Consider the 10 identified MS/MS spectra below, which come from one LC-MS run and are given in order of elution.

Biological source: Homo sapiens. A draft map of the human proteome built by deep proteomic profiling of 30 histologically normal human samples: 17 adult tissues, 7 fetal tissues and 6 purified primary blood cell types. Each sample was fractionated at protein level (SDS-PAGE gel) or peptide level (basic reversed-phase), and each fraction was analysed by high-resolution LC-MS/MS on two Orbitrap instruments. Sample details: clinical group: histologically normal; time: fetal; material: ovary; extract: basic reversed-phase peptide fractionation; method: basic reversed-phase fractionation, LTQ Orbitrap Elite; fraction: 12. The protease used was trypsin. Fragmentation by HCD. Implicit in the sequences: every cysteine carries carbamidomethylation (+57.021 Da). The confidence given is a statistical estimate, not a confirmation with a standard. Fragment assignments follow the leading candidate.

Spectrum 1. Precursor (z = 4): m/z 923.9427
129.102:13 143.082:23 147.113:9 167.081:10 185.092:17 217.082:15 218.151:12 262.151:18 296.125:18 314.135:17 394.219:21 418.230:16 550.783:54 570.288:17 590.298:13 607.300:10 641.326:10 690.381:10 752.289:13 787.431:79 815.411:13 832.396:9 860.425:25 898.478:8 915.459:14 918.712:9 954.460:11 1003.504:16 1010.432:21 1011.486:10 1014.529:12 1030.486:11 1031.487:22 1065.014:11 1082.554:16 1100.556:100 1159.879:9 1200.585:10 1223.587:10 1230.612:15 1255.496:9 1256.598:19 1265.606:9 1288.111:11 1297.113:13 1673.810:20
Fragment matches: y1-H2O at 129.102, b2 at 143.082, y1 at 147.113, internal PS-H2O at 167.081, internal PS at 185.092, internal SE at 217.082, y2 at 218.151, internal EPS-H2O at 296.125, internal EPS at 314.135, y8^2 at 394.219, y4 at 418.230, y11^2 at 550.783, internal PGSKAE at 570.288, b13-NH3^2 at 607.300, y7 at 690.381, y8 at 787.431, y9-H2O at 898.478, b10 at 915.459, y10 at 1003.504, b11 at 1014.529, b21^2 at 1065.014, y11-H2O at 1082.554, y11 at 1100.556, b24-H2O^2 at 1223.587, b13 at 1230.612, b25-H2O^2 at 1288.111, b25^2 at 1297.113, b17 at 1673.810
Best match: AAASQGAEKTVSEVSEQPKETSM(+15.99)TEPSEPGSKAEAK
How sure: good
Other contenders: nothing close
Elemental formula: C151H250N42O63S; Matched intensity: 71%; Bond coverage: 13 of 35; Protein: G patch domain-containing protein 8 (GPATCH8, Q9UKJ3)

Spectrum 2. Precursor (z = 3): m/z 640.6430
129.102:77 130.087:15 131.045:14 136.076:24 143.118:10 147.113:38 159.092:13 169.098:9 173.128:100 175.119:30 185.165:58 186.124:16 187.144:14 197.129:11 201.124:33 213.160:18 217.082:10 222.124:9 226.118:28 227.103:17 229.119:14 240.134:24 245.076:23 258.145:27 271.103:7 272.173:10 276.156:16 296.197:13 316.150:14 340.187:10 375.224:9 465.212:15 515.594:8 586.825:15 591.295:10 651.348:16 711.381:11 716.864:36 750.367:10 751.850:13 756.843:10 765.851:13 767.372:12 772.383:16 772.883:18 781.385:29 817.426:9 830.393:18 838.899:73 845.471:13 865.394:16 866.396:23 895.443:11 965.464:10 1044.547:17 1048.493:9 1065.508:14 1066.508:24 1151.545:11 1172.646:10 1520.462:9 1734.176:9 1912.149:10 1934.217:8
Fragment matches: y1-H2O at 129.102, y1-NH3 at 130.087, b1 at 131.045, y1 at 147.113, b2-H2O at 226.118, y2-H2O at 258.145, y2 at 276.156, y3 at 375.224, y9^2 at 586.825, y10^2 at 651.348, y11^2 at 716.864, y12-H2O^2 at 772.383, y12-H2O^2 13C at 772.883, y12^2 at 781.385, y13-NH3^2 at 830.393, y13^2 at 838.899, y14^2 at 895.443, y8 at 1044.547, y9 at 1172.646
Best match: (+43.01)-SLDEMEKQQREQVEK
How sure: firm
Other contenders: nothing close
Elemental formula: C77H130N24O31S; Matched intensity: 39%; Bond coverage: 10 of 14; Protein: Splicing factor, proline- and glutamine-rich (SFPQ, P23246)

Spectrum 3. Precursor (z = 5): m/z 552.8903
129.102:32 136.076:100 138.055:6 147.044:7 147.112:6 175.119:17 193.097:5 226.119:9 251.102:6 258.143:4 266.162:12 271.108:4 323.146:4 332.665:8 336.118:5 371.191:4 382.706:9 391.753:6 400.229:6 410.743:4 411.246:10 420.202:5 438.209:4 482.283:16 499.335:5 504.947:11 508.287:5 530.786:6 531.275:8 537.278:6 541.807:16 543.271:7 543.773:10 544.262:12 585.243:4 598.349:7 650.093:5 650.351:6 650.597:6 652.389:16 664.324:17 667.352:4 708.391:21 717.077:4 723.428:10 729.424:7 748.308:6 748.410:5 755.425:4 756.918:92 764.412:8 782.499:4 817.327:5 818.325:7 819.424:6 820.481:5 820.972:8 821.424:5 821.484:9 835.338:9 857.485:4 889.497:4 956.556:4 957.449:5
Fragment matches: imm. Y at 136.076, y1 at 175.119, a2 at 193.097, internal PQ at 226.119, internal KE at 258.143, internal HK at 266.162, b3 at 336.118, y6^2 at 391.753, y3 at 400.229, y13^3 at 504.947, internal KEIH at 508.287, y9^2 at 541.807, y10^2 at 598.349, b11-H2O^2 at 664.324, y12^2 at 708.391, y13-NH3^2 at 748.410, y13^2 at 756.918, y6 at 782.499, y14^2 at 820.972, y15^2 at 889.497
Best match: YGDYNKEIHKPGYLANDRLLPQR
How sure: good
Other contenders: nothing close
Elemental formula: C124H190N36O36; Matched intensity: 53%; Bond coverage: 10 of 22; Protein: Radixin (RDX, P35241)

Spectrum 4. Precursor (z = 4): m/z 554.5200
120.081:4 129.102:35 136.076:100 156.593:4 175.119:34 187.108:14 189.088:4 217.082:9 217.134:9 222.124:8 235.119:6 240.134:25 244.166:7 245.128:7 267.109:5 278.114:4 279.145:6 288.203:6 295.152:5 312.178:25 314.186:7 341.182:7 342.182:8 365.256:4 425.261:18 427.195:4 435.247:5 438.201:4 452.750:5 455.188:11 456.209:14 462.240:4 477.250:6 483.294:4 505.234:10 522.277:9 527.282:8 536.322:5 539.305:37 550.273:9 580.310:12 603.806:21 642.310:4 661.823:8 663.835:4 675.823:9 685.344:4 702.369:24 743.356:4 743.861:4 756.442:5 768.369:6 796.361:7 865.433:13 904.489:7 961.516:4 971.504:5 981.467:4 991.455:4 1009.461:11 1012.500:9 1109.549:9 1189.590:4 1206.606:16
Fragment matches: imm. F at 120.081, imm. Y at 136.076, y2^2 at 156.593, y1 at 175.119, internal VS at 187.108, internal ST at 189.088, internal TD at 217.082, internal PF-CO at 217.134, b2-H2O at 222.124, internal HP at 235.119, b2 at 240.134, internal PF at 245.128, internal EH at 267.109, internal YN at 278.114, y2-NH3 at 295.152, y2 at 312.178, b3 at 341.182, internal PPF at 342.182, y3 at 425.261, b4-H2O at 438.201, internal STEH at 455.188, b4 at 456.209, b9^2 at 505.234, y4-NH3 at 522.277, y4 at 539.305, y9^2 at 603.806, b6 at 642.310, b12^2 at 675.823, y5-NH3 at 685.344, y5 at 702.369, b7 at 743.356, y6 at 865.433, a9 at 981.467, b9-H2O at 991.455, b9 at 1009.461, y7 at 1012.500, y8 at 1109.549, y9-NH3 at 1189.590, y9 at 1206.606
Best match: (-17.03)-QKTDVSTEHPPFYYNIHR
How sure: firm
Other contenders: nothing close
Elemental formula: C101H143N27O30; Matched intensity: 75%; Bond coverage: 14 of 17; Protein: tRNA (guanine(27)-N(2))-dimethyltransferase (TRMT1L, Q7Z2T5)

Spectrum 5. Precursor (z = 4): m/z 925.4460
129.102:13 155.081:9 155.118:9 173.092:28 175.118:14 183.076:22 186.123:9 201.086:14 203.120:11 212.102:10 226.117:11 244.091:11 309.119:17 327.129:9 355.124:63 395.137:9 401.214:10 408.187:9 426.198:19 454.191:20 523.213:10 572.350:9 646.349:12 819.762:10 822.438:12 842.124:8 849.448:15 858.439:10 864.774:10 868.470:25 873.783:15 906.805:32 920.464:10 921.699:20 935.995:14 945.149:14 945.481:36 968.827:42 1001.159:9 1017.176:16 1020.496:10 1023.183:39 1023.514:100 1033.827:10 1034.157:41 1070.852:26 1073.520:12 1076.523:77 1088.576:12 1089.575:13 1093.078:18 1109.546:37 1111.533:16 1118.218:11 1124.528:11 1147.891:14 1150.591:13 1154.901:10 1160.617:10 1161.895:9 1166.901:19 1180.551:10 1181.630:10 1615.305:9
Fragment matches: y1-H2O at 129.102, a2 at 173.092, b2-H2O at 183.076, b2 at 201.086, internal AGD at 244.091, b4-H2O at 355.124, internal CYA at 395.137, b5-H2O at 454.191, y7 at 868.470, y22^3 at 873.783, y23^3 at 906.805, y15^2 at 935.995, y24^3 at 945.149, y24^3 13C at 945.481, y25^3 at 968.827, y26^3 at 1023.183, y26^3 13C at 1023.514, y27^3 at 1076.523, y19^2 at 1093.078, y28^3 at 1109.546, y29^3 at 1147.891, y20^2 at 1150.591, y30^3 at 1166.901
Best match: EAGDVCYADVYRDGTGVVEFVRKEDMTYAVRK
How sure: good
Other contenders: nothing close
Elemental formula: C160H248N44O53S2; Matched intensity: 57%; Bond coverage: 13 of 31; Protein: Serine/arginine-rich splicing factor 1 (SRSF1, Q07955)

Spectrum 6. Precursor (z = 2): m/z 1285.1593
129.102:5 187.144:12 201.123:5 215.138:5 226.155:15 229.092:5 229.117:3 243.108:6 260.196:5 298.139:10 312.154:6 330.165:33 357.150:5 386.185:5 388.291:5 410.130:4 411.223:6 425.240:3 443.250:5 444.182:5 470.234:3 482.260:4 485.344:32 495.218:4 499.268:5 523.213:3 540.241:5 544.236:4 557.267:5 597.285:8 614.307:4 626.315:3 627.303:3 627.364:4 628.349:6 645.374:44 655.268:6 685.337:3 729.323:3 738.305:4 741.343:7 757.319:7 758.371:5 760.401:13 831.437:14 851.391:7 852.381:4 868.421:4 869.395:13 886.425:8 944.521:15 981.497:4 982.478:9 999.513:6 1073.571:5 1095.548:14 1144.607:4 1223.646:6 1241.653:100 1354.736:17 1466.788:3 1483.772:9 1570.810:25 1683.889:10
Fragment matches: y1-H2O at 129.102, a2 at 187.144, internal LS at 201.123, b2 at 215.138, internal PK at 226.155, internal NN at 229.092, internal LD at 229.117, internal NQ at 243.108, y2 at 260.196, internal PAE at 298.139, b3-H2O at 312.154, b3 at 330.165, internal NNQ at 357.150, internal CPK at 386.185, y3 at 388.291, internal EIPA at 411.223, b4-H2O at 425.240, b4 at 443.250, internal SNNQ at 444.182, internal NNQL at 470.234, internal PAELA at 482.260, y4 at 485.344, internal CPKL at 499.268, internal PAELAD at 597.285, b6-H2O at 626.315, b6-NH3 at 627.303, y5-NH3 at 628.349, y5 at 645.374, b7-NH3 at 741.343, b7 at 758.371, y6 at 760.401, y7 at 831.437, b8-H2O at 868.421, b8-NH3 at 869.395, b8 at 886.425, y8 at 944.521, b9-H2O at 981.497, b9-NH3 at 982.478, b9 at 999.513, y9 at 1073.571, y10 at 1144.607, y11-H2O at 1223.646, y11 at 1241.653, y12 at 1354.736, y13 at 1483.772, y14 at 1570.810, y15 at 1683.889
Best match: TLDLSNNQLSEIPAELADCPKLK
How sure: firm
Other contenders: nothing close
Elemental formula: C110H185N29O39S; Matched intensity: 86%; Bond coverage: 18 of 22; Protein: Leucine-rich repeat-containing protein 47 (LRRC47, Q8N1G4)

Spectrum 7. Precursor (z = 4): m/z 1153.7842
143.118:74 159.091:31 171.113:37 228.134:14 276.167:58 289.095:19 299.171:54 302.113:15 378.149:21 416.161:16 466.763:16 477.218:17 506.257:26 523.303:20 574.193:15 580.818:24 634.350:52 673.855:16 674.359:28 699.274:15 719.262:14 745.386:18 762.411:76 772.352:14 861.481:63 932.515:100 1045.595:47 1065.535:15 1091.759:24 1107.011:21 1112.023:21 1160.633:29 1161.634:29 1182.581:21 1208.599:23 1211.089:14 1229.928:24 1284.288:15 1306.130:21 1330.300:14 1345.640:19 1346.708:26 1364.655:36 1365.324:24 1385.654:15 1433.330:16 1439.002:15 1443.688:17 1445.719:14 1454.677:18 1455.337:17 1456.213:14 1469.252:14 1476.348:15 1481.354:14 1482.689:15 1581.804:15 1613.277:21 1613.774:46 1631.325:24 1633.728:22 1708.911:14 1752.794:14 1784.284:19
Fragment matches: a2 at 143.118, imm. W at 159.091, b2 at 171.113, internal VQ at 228.134, y2 at 276.167, internal QC at 289.095, b3 at 299.171, internal DW at 302.113, y8^2 at 466.763, y4 at 506.257, y9^2 at 523.303, y10^2 at 580.818, y5 at 634.350, y11^2 at 673.855, y19^3 at 745.386, y6 at 762.411, y7 at 861.481, y8 at 932.515, y9 at 1045.595, y10 at 1160.633, y10 13C at 1161.634, y31^3 at 1229.928, y32^3 at 1284.288, y22^2 at 1306.130, y11 at 1346.708, y37^3 at 1481.354, y27^2 at 1613.277, y27^2 13C at 1613.774, b28^2 at 1633.728, b30^2 at 1784.284
Best match: AVQCTSDYPEHVCEVLLTM(+15.99)ERTEGSLEDWDIAVQKTETR
How sure: good
Other contenders: nothing close
Elemental formula: C194H307N53O71S3; Matched intensity: 63%; Bond coverage: 16 of 38; Protein: Spliceosome associated factor 3, U4/U6 recycling protein (SART3, Q15020)

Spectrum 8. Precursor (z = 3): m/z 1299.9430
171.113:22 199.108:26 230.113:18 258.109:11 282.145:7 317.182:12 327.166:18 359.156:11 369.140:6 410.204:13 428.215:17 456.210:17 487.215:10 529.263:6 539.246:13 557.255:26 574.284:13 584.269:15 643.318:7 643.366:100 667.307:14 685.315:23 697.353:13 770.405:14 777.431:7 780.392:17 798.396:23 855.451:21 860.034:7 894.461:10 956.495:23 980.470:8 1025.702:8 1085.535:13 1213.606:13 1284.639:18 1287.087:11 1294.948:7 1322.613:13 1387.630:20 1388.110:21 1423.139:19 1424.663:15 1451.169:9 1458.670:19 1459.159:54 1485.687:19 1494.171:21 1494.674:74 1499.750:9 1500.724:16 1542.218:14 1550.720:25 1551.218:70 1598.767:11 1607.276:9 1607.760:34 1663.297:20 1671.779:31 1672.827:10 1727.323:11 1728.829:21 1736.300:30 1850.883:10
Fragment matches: a2 at 171.113, b2 at 199.108, internal TQ at 230.113, internal QE at 258.109, b3-H2O at 282.145, internal PTQ at 327.166, internal TQE at 359.156, b4-H2O at 410.204, b4 at 428.215, internal PTQE at 456.210, internal TQEQ at 487.215, a5 at 529.263, b5-H2O at 539.246, b5 at 557.255, internal PTQEQ at 584.269, y5 at 643.366, b6-H2O at 667.307, b6 at 685.315, internal PTQEQL at 697.353, a7 at 770.405, b7-H2O at 780.392, b7 at 798.396, y7 at 855.451, b8-NH3 at 894.461, y8 at 956.495, y9 at 1085.535, y10 at 1213.606, y11 at 1284.639, y25^2 at 1387.630, y26^2 at 1423.139, y27^2 at 1458.670, y27^2 13C at 1459.159, y28-NH3^2 at 1485.687, y28^2 at 1494.171, y13 at 1500.724, y29-NH3^2 at 1542.218, y29^2 at 1550.720, y29^2 13C at 1551.218, y30-NH3^2 at 1598.767, y30^2 at 1607.276, y32-NH3^2 at 1727.323, y15 at 1728.829
Best match: TPTQEQLLAAAMAAARGEDEDEVSEAQETPDHAIFR
How sure: good
Other contenders: nothing close
Elemental formula: C163H257N47O62S; Matched intensity: 71%; Bond coverage: 17 of 35; Protein: Adipocyte enhancer-binding protein 1 (AEBP1, Q8IUX7)

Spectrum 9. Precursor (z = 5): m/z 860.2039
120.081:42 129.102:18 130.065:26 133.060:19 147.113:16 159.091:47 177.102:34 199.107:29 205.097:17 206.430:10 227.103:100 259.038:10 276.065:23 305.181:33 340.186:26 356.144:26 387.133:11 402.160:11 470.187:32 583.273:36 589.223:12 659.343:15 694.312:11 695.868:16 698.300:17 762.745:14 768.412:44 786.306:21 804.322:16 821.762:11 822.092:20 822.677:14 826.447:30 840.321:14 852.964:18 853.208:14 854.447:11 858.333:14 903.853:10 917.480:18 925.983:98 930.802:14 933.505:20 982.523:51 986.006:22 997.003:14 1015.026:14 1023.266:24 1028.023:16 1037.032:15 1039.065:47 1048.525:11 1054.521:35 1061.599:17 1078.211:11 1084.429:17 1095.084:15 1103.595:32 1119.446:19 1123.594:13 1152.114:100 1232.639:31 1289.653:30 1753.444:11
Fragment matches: imm. F at 120.081, y1-H2O at 129.102, y1 at 147.113, imm. W at 159.091, a2 at 177.102, internal EP-CO at 199.107, b2 at 205.097, internal EP at 227.103, internal DC at 276.065, y3 at 305.181, internal PEL at 340.186, internal EPE at 356.144, internal CPE at 387.133, internal ADNT at 402.160, internal PEEN at 470.187, internal PEENL at 583.273, b6-H2O at 589.223, y6-H2O at 659.343, y13^2 at 695.868, internal PEENLD at 698.300, y21^3 at 768.412, b8-H2O at 804.322, y22^3 at 821.762, y22^3 13C at 822.092, y17-NH3^2 at 917.480, y17^2 at 925.983, y9 at 933.505, y18^2 at 982.523, y19^2 at 1039.065, y10 at 1061.599, y20-NH3^2 at 1095.084, y20^2 at 1103.595, b10-H2O at 1119.446, y21^2 at 1152.114, y23^2 at 1289.653
Best match: GFTDADNTWEPEENLDCPELIEAFLNSQKAGKEKDGTK
How sure: good
Other contenders: nothing close
Elemental formula: C185H282N48O68S; Matched intensity: 69%; Bond coverage: 13 of 37; Protein: Chromobox protein homolog 3 (CBX3, Q13185)

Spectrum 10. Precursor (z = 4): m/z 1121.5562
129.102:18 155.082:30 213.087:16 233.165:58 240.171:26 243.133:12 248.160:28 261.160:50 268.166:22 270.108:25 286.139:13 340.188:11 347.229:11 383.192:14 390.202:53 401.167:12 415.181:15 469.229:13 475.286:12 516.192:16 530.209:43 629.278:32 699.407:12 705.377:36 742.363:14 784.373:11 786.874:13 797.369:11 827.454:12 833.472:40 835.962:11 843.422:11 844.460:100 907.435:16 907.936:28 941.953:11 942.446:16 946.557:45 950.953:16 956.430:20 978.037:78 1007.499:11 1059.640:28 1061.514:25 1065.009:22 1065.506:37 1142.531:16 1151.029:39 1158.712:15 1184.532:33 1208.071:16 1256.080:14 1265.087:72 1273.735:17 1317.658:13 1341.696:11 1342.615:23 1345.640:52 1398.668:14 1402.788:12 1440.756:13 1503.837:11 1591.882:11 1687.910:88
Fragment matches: y1-H2O at 129.102, internal PG at 155.082, internal DP at 213.087, a2 at 233.165, internal LE at 243.133, y2 at 248.160, b2 at 261.160, internal PGL at 268.166, internal DPG at 270.108, internal LDG at 286.139, internal PEL at 340.188, y3 at 347.229, internal LDPG at 383.192, b3 at 390.202, internal LDGD at 401.167, internal PSTE at 415.181, internal PELE at 469.229, y4 at 475.286, internal PSTED at 530.209, internal PSTEDV at 629.278, y6 at 705.377, y7 at 833.472, y15^2 at 844.460, b15^2 at 907.435, b15^2 13C at 907.936, b16-H2O^2 at 941.953, b16-NH3^2 at 942.446, y8 at 946.557, b16^2 at 950.953, y18^2 at 978.037, b17^2 at 1007.499, y9 at 1059.640, b9 at 1061.514, b18^2 at 1065.009, b18^2 13C at 1065.506, b20^2 at 1151.029, y10 at 1158.712, b22-H2O^2 at 1256.080, b22^2 at 1265.087, y11 at 1273.735, b11 at 1345.640, b25^2 at 1398.668, y12 at 1402.788, y13 at 1503.837, y15 at 1687.910
Best match: FLELGKEEDFHPELESLDGDLDPGLPSTEDVILKTEQVTK
How sure: good
Other contenders: nothing close
Elemental formula: C199H312N46O71; Matched intensity: 82%; Bond coverage: 22 of 39; Protein: ARF GTPase-activating protein GIT1 (GIT1, Q9Y2X7)